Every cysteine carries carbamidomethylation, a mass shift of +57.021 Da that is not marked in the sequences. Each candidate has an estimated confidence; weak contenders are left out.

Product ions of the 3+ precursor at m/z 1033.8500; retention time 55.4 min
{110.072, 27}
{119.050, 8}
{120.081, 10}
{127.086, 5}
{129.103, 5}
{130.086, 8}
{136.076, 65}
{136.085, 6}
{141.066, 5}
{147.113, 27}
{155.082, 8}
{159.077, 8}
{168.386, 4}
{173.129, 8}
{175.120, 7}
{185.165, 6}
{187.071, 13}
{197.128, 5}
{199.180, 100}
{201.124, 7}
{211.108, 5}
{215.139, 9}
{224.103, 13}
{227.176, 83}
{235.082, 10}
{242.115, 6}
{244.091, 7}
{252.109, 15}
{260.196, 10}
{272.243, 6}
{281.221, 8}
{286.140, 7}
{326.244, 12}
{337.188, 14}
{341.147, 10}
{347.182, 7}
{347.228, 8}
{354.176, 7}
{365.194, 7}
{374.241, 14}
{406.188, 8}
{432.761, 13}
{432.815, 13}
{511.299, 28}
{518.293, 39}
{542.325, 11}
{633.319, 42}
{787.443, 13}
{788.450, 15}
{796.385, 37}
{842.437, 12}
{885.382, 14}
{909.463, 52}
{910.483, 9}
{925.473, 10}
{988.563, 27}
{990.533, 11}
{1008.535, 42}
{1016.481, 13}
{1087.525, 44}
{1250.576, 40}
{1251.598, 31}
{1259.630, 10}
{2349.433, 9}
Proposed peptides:
  SINHSNSYLAYPGSLTSGEIVLYDGNSLK 0.90
Calculated monoisotopic mass: 3098.5197 Da; Error: +2.7 ppm; Cleavages seen: 12 of 28; Protein: WD repeat domain phosphoinositide-interacting protein 1 (WIPI1, Q5MNZ9); Protein positions: 149-177; Neutral mass: 3098.528 Da; Residues whose order the peaks leave open: S1-I2, N3-L9, P12-I20, G25-N26
Peak labels: 136.08 Y immonium, 909.46 y8, 1087.53 b10, 1008.54 y9, 633.32 y6, 1250.58 b11, 518.29 y5, 796.39 y7, 110.07 H immonium, 147.11 y1, 252.11 internal-NH, 885.38 b8-H2O, 187.07 internal-GE, 224.10 internal-PGS-H2O, 1016.48 b9, 326.24 internal-IVL, 990.53 y9-H2O, 260.20 y2, 925.47 y18++, 215.14 internal-LT, 173.13 a2, 347.23 y3, 130.09 y1-NH3, 159.08 internal-GE-CO, 155.08 internal-PG, 365.19 internal-INH, 201.12 b2, 242.12 internal-PGS, 127.09 internal-PG-CO, 129.10 y1-H2O, 197.13 internal-LT-H2O

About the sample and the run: Source organism: Homo sapiens. The spectra were recorded with HCD fragmentation.